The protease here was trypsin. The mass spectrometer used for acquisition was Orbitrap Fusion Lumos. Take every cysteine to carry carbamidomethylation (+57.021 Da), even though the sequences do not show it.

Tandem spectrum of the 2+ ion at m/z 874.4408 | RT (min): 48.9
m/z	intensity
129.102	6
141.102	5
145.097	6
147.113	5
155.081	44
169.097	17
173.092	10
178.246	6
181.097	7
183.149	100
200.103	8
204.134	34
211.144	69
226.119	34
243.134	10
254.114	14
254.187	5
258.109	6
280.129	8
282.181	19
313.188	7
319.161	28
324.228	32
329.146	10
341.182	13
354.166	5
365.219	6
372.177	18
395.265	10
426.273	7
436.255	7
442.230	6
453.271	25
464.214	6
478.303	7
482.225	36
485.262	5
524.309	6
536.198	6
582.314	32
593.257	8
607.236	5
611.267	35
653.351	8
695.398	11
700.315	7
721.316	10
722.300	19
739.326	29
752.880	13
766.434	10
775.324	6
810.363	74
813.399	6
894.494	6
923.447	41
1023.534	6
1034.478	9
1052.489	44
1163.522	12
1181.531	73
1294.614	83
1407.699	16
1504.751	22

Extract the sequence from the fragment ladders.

Charge 2+ and m/z 874.4408 put the neutral mass of the precursor at 1746.867 Da.

y ladder as read from the C-terminus, with water plus a proton (19.018) as the base:
y1 147.113: +128.095 = K
y2 204.134: +57.021 = G
y3 319.161: +115.027 = D
y4 482.225: +163.064 = Y
y5 611.267: +129.042 = E
y6 739.326: +128.059 = Q
y7 810.363: +71.037 = A
y8 923.447: +113.084 = L/I
y9 1052.489: +129.042 = E
y10 1181.531: +129.042 = E
y11 1294.614: +113.083 = L/I
y12 1407.699: +113.085 = L/I
y13 1504.751: +97.052 = P
Interval from the last y ion to the full peptide (MH+): 243.12 = perhaps D + K, or R + S (order unknown)

b ions read from the N-terminal end; the starting point is a proton (1.007):
b2 173.092: +172.085 = perhaps A + T (order unknown)
b4 341.182: +168.090 = perhaps A + P (order unknown)

b 173.092 plus y 1504.751 differs from the neutral mass plus two protons by 71.04 = A

That gives <172.085>APLLEELAQEYDGK; these steps do not settle the rest. Leu and Ile weigh the same, so both are written L.

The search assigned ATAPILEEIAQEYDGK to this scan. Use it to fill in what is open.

- AT: calculated 172.085, observed 172.085
Total: 1746.868 Da calculated, 1746.867 Da from the precursor.

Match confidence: 0.99
Peaks accounted for:
mz,ion
129.102,y(1)-H2O
141.102,internal-AP-CO
145.097,a(2)
147.113,y(1)
155.081,b(2)-H2O
169.097,internal-AP
173.092,b(2)
183.149,internal-PI-CO
200.103,internal-AQ
204.134,y(2)
211.144,internal-PI
226.119,b(3)-H2O
243.134,internal-LE
258.109,internal-QE
282.181,internal-API
313.188,a(4)
319.161,y(3)
324.228,internal-PIL
329.146,internal-AQE
341.182,b(4)
354.166,internal-LEE-H2O
372.177,internal-LEE
395.265,internal-APIL
436.255,b(5)-H2O
442.230,internal-EIAQ
453.271,internal-PILE
464.214,y(4)-H2O
482.225,y(4)
485.262,internal-ILEE
536.198,internal-QEYD
582.314,internal-PILEE
593.257,y(5)-H2O
611.267,y(5)
695.398,internal-PILEEI
721.316,y(6)-H2O
722.300,y(6)-NH3
739.326,y(6)
752.880,y(13)^2+
810.363,y(7)
923.447,y(8)
1034.478,y(9)-H2O
1052.489,y(9)
1163.522,y(10)-H2O
1181.531,y(10)
1294.614,y(11)
1407.699,y(12)
1504.751,y(13)